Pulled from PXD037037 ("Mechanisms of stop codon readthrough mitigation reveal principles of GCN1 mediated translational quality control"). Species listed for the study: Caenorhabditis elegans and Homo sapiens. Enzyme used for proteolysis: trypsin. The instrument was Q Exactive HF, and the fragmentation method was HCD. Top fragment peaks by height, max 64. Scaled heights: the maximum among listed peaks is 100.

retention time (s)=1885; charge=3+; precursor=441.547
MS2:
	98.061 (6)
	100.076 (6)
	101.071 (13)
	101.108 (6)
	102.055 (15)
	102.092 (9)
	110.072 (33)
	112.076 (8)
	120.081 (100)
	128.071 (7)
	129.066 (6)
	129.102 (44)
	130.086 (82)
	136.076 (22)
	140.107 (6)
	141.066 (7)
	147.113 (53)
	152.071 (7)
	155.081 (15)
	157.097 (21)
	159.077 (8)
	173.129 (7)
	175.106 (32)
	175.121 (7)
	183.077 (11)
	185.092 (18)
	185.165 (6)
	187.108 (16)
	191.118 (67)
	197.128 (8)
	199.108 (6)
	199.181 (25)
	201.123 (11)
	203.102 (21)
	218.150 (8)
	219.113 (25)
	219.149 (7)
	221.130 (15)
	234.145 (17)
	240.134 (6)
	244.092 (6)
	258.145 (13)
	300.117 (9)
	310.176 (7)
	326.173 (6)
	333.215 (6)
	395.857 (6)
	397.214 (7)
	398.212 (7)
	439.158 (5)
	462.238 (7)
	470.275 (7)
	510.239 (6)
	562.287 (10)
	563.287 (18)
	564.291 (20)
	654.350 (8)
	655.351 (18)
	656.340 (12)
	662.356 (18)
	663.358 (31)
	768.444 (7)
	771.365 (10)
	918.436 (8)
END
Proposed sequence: TTTTFDGEHVSK
Assignment confidence: 99%
Mods: none
Molecular formula: C56H87N15O22
Monoisotopic mass: 1321.6150 Da
Share of listed intensity explained: 46%
Cleavages seen: 9 of 11
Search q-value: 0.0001
Protein match: Transmembrane protein (CELE_R03H10.2, Q9GYM4)
Protein positions: 294-305
Organism: Caenorhabditis elegans
Order not shown by the fragments: G7-E8
Fragment annotation: 120.081 (F immonium), 130.086 (y1-NH3), 147.113 (y1), 129.102 (y1-H2O), 110.072 (H immonium), 175.106 (a2), 203.102 (b2), 185.092 (b2-H2O), 234.145 (y2), 102.055 (E immonium), 656.340 (y6), 771.365 (y7), 918.436 (y8), 470.275 (y4), 101.108 (K immonium), 333.215 (y3), 510.239 (y9^2), 439.158 (DGEH internal)